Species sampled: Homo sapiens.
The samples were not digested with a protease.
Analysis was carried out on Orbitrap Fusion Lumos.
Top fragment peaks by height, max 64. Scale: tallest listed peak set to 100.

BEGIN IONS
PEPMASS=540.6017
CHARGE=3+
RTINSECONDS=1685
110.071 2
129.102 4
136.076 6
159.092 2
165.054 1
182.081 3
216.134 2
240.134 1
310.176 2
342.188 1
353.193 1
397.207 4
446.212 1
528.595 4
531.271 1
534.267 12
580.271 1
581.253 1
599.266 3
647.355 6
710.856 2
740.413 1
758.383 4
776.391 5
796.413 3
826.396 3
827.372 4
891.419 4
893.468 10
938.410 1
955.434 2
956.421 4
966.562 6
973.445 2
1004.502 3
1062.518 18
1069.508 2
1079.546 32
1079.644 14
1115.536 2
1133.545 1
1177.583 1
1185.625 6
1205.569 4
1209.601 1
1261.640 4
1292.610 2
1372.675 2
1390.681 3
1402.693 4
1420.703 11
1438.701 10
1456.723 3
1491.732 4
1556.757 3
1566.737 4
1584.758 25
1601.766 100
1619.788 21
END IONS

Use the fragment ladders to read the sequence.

The precursor has m/z 540.6017 and charge 3+, which gives a neutral mass of 1618.783 Da.

Here is the y series, read from the C-terminus and starting from water plus a proton (19.018):
y1 182.081: +163.063 = Y
y2 310.176: +128.095 = K
y3 397.207: +87.031 = S
y4 534.267: +137.060 = H
y5 647.355: +113.088 = L/I
y6 776.391: +129.036 = E
y7 891.419: +115.028 = D
y8 1004.502: +113.083 = L/I
y9 1133.545: +129.043 = E
y10 1261.640: +128.095 = K
y11 1390.681: +129.041 = E
y12 1491.732: +101.051 = T
Gap from the last y ion to MH+: 128.06 = Q

Matched peptide: QTEKEIDEIHSKY. Calculated mass: 1618.784 Da. Note that the steps do not separate L from I.

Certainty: 99%
Annotation:
prec 1619.788
y4 534.267
b12-H2O 1420.703
y5 647.355
immonium Y 136.076
y6 776.391
y10 1261.640
y3 397.207
y7 891.419
b8-NH3 956.421
y6-H2O 758.383
b10-H2O 1205.569
y12 1491.732
b7-NH3 827.372
y11 1390.681
y1 182.081
y8 1004.502
b5-NH3 599.266
b7-H2O 826.396
b11-H2O 1292.610
y11-H2O 1372.675
b8-H2O 955.434
y9-H2O 1115.536
b12-H2O^2 710.856
immonium H 110.071
b8 973.445
y2 310.176
b9-NH3 1069.508
y9 1133.545
internal-HSK 353.193
y7^2 446.212